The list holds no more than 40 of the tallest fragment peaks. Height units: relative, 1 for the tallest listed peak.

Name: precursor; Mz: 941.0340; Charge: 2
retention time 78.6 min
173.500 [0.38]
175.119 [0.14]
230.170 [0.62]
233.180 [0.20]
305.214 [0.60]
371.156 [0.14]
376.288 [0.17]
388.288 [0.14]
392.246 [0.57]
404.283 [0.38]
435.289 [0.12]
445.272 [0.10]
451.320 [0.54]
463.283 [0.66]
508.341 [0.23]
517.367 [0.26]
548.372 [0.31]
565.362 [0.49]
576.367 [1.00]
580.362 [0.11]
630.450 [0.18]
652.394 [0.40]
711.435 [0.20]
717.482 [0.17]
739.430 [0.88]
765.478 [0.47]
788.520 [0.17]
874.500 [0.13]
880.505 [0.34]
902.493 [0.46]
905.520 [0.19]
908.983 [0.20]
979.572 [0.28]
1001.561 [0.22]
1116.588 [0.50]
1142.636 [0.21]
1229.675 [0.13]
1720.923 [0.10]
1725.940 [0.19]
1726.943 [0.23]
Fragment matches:
* 305.21 = cleaved tag
* 392.25 = b1
* 435.29 = a2
* 445.27 = b2-H2O
* 451.32 = y1
* 463.28 = b2
* 508.34 = y2
* 548.37 = a3
* 565.36 = y3
* 576.37 = b3
* 652.39 = y4
* 711.44 = a4
* 739.43 = b4
* 765.48 = y5
* 874.50 = a5
* 880.51 = y6
* 902.49 = b5
* 979.57 = y7
* 1001.56 = b6
* 1116.59 = b7
* 1142.64 = y8
* 1229.68 = b8
Best hit: [+304.2071]-SALYYVDLSGGK[+304.2071]
Estimated probability: 99%
Competing matches: -
Modified residues: a TMTpro tag on the N-terminus and a TMTpro tag on K12
Theoretical neutral mass: 1880.0541 Da
Share of listed intensity explained: 69%
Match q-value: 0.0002
Protein: Acylamino-acid-releasing enzyme (Apeh, P13676)
Position in protein: 280-291

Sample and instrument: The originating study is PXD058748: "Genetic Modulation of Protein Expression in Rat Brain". Material from Rattus norvegicus was analysed. Conditions of this sample: material: whole brain. The proteins underwent trypsin digestion. Data were collected with HCD fragmentation on Orbitrap Fusion.